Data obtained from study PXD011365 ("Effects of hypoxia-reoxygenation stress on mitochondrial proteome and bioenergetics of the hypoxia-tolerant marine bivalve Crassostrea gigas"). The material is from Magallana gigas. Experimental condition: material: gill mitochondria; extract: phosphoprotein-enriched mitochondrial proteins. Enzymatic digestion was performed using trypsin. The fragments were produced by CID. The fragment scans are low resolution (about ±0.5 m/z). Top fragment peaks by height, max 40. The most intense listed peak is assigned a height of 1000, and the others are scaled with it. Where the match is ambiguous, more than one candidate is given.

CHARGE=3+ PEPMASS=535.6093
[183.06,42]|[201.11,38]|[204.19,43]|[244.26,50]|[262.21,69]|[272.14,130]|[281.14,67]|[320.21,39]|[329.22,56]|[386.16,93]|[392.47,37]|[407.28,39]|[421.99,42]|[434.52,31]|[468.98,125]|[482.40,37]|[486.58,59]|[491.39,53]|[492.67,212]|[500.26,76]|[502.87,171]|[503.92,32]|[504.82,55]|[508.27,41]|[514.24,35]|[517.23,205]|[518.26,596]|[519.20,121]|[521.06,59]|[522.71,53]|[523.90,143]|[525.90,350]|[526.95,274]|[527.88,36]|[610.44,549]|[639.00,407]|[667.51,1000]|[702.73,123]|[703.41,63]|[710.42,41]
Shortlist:
#1 [+42.0106]-SAAGGPGGPQPAQPSKR, probability 90%
Modifications: acetylation on the N-terminus | Molecular formula: C67H109N23O23 | Matched intensity: 50% | Bonds covered: 6 of 16 | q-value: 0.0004 | Stretches of unproven order: P6-G8, P9-R17
Peaks accounted for: 183.06 b2-H2O | 201.11 b2 | 272.14 b3 | 329.22 b4 | 386.16 b5 | 468.98 y15 3+ | 492.67 y16 3+ | 504.82 y9 2+ | 610.44 y12 2+ | 639.00 y13 2+ | 667.51 y14 2+ | 702.73 y15 2+